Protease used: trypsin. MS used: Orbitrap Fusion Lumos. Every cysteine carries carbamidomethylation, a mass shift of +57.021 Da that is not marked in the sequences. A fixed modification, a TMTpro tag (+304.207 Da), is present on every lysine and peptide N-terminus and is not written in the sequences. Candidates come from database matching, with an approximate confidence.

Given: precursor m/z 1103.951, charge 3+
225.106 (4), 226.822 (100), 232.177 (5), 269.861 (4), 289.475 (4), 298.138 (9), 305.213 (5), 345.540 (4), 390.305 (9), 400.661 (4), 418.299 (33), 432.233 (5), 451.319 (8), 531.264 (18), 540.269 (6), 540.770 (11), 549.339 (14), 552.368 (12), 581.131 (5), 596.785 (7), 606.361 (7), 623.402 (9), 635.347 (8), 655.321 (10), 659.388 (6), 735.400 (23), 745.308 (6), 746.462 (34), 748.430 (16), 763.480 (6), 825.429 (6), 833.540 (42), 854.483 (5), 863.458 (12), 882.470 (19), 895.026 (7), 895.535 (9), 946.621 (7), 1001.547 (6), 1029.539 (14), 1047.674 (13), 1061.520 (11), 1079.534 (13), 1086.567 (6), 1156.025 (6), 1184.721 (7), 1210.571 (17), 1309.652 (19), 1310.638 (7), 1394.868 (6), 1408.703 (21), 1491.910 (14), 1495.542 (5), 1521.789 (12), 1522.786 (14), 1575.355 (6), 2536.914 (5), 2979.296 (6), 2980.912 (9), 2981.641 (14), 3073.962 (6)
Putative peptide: GSWIDESMVVLPEAPPLHTLPLATK
Certainty: 0.99
PTMs: only the fixed ones
Calculated mass: 3308.8340 Da
Peaks accounted for: int. PEA = 298.138; whole tag = 305.213; y1 = 451.319; y2 = 552.368; y3 = 623.402; b3 = 635.347; int. PPLHTL = 659.388; y11++ = 746.462; b4 = 748.430; y5 = 833.540; b5 = 863.458; y14++ = 895.026; y14++ iso1 = 895.535; y6 = 946.621; y7 = 1047.674; b7-H2O = 1061.520; b7 = 1079.534; y8 = 1184.721; b8 = 1210.571; b9 = 1309.652; y10 = 1394.868; b10 = 1408.703; y11 = 1491.910; b11 = 1521.789; b11 iso1 = 1522.786